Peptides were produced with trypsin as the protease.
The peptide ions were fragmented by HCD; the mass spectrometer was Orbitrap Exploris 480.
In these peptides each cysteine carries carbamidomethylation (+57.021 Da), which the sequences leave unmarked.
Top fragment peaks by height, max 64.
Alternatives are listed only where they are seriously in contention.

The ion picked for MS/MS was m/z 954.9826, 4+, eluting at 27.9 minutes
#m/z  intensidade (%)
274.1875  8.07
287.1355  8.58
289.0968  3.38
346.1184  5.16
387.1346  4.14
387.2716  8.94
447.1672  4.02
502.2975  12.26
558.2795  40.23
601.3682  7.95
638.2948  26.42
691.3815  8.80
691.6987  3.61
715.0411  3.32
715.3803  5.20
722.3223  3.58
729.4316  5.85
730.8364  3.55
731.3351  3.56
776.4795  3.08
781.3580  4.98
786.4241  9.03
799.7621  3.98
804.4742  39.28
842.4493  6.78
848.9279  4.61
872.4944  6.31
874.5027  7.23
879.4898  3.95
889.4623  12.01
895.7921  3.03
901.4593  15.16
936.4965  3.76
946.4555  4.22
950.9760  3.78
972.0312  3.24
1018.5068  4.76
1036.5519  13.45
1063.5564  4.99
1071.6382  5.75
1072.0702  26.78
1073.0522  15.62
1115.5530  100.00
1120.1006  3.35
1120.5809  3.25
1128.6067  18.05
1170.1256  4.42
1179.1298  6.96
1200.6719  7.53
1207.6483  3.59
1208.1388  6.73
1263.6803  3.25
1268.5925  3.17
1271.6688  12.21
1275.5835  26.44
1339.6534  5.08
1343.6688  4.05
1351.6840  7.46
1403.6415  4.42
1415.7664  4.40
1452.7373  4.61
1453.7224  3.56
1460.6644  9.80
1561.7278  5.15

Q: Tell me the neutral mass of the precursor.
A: Subtract 1.00728 from the m/z and multiply the result by 4: 3815.901 Da.

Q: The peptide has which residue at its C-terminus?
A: Arginine (R)

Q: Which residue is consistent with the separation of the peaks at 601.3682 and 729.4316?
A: The gap comes to 128.0634. The residue that fits is glutamine (Q), residue mass 128.0586.

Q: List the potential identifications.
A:
* VLLHNNLPGLESQGGKVDAEALTGQCPECQVDLVR: very high

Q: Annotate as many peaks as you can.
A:
y2	274.1875
y3	387.2716
y4	502.2975
y5	601.3682
y6	729.4316
y7	889.4623
y8	1018.5068
y9	1115.5530
y9++	558.2795
y10	1275.5835
y10++	638.2948
y11	1403.6415
y12	1460.6644
y12++	730.8364
y13	1561.7278
y13++	781.3580
b6	691.3815
b7	804.4742
b10	1071.6382
b11	1200.6719
b13	1415.7664
b18++	936.4965
b19++	972.0312
b20++	1036.5519
b21++	1072.0702
b21+++	715.0411
b22++	1128.6067
b23++	1179.1298
b23+++	786.4241
b24++	1207.6483
b25++	1271.6688
b26++	1351.6840
b26+++	901.4593
y12-NH3++	722.3223
b21-NH3++	1063.5564
b22-NH3++	1120.1006
b23-H2O++	1170.1256
a7	776.4795
TGQ internal	287.1355
QC internal	289.0968
GQC internal	346.1184
CPE internal	387.1346
TGQC internal	447.1672
b21+++ iso1	715.3803
y12++ iso1	731.3351